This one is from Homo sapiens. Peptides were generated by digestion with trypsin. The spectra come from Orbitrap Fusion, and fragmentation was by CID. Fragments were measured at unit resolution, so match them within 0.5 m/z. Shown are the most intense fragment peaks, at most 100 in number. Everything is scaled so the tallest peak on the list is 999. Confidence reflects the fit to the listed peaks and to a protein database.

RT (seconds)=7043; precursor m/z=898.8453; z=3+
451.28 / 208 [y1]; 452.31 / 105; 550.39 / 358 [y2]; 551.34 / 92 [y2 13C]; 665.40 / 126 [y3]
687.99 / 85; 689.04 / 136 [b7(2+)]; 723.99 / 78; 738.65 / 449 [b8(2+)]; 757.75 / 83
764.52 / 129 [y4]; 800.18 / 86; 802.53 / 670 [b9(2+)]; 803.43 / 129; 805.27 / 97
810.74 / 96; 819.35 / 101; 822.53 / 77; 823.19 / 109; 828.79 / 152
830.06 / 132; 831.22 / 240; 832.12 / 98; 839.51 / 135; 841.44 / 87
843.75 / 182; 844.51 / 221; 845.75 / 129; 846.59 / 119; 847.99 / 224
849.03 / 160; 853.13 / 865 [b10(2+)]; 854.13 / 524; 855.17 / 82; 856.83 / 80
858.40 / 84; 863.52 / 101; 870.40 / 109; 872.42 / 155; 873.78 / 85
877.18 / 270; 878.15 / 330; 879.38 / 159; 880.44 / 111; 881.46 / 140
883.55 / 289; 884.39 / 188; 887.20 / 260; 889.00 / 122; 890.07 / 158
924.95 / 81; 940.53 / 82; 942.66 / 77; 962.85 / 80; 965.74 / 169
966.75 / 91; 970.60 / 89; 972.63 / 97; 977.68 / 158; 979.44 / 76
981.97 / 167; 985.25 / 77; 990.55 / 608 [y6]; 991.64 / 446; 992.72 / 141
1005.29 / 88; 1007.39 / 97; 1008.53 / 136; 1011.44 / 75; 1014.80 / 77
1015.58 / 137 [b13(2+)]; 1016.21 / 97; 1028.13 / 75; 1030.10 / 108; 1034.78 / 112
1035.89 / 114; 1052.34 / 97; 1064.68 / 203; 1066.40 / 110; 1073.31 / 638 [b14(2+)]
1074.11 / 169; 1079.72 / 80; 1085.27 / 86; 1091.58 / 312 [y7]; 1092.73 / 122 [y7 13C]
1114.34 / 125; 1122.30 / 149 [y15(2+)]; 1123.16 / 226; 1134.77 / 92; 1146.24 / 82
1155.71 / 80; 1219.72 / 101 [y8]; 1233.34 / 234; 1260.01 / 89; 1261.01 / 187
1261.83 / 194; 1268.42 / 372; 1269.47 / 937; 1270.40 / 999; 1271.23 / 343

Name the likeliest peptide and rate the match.
[TMTpro]-FNFSGSK[TMTpro]VQTPEVDVK[TMTpro]
Assignment confidence: 0.99
Runners-up: nothing close

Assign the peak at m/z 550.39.
m/z 550.39 is y2: the last 2 residues (VK), charge 1+.

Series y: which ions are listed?
y1, y2, y3, y4, y6, y7, y8 and y15.